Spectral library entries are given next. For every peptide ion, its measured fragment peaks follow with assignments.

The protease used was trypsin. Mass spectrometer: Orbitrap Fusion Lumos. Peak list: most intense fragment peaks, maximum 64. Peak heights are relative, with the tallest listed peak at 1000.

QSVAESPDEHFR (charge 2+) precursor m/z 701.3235
129.098,"84"
130.087,"62"
136.075,"65"
141.102,"49"
147.113,"118"
169.097,"54"
175.119,"54" (y1)
186.124,"231"
198.087,"52" (b2-18)
204.134,"148"
213.159,"50"
214.119,"42"
216.098,"38" (b2)
227.102,"72"
234.145,"74"
270.144,"56"
272.160,"39"
284.125,"63"
284.196,"60"
297.155,"57" (b3-18)
298.139,"72" (b3-17)
310.176,"174"
315.166,"46" (b3)
327.240,"35"
329.129,"161"
347.229,"96"
351.204,"72"
355.233,"174"
357.251,"52"
371.174,"36"
373.281,"48"
412.219,"84"
414.222,"64"
418.267,"58"
430.229,"1000"
442.216,"228" (y3-17)
459.242,"72" (y3)
468.317,"49"
473.280,"66"
489.301,"109"
527.303,"92"
543.317,"55"
553.820,"45"
555.293,"71"
588.288,"115" (y4)
594.807,"53"
630.366,"69"
668.866,"52"
683.376,"112"
684.354,"109"
692.323,"62" (parent-18^2+)
709.512,"38"
800.369,"198" (y6)
801.362,"42"
863.434,"43"
878.443,"310"
887.396,"293" (y7)
1016.441,"177" (y8)
1087.482,"328" (y9)
1091.554,"361"
1170.593,"76"
1186.551,"85" (y10)
1187.602,"455"
1273.580,"61" (y11)
Probability: 0.99